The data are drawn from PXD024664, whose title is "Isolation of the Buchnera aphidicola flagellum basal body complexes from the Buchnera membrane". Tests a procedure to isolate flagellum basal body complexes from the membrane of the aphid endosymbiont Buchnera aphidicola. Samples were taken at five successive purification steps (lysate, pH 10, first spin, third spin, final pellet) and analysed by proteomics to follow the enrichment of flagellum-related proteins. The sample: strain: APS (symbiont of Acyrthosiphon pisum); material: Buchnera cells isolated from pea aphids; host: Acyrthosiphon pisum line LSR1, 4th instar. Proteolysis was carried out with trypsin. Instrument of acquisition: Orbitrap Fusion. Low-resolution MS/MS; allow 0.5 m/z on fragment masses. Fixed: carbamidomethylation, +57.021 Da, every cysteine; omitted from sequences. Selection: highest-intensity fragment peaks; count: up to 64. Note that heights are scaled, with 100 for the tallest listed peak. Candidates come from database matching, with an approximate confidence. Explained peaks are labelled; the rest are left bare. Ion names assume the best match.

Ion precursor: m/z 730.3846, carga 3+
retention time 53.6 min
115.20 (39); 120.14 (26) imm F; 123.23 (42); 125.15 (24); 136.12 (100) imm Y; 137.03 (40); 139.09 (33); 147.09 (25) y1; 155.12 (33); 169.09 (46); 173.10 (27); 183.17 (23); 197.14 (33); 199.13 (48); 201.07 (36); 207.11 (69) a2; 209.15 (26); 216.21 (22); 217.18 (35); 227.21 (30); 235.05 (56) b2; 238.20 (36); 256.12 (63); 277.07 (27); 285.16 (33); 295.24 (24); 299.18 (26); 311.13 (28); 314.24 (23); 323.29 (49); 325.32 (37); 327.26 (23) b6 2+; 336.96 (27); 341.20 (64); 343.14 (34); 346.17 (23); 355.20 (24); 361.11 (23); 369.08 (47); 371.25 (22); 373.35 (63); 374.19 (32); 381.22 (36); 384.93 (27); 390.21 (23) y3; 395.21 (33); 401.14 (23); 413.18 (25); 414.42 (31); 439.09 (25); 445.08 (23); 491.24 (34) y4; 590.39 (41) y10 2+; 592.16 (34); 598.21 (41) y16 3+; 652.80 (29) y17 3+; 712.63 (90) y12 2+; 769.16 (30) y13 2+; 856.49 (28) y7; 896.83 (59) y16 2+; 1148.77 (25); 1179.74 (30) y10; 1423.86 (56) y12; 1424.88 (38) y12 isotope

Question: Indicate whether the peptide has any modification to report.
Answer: No, none.

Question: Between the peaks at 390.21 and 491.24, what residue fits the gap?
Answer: The difference is 101.03, which corresponds to threonine (T), residue mass 101.05.

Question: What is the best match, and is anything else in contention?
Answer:
* SFYPGTIPFPLLHIDTGWK: 0.99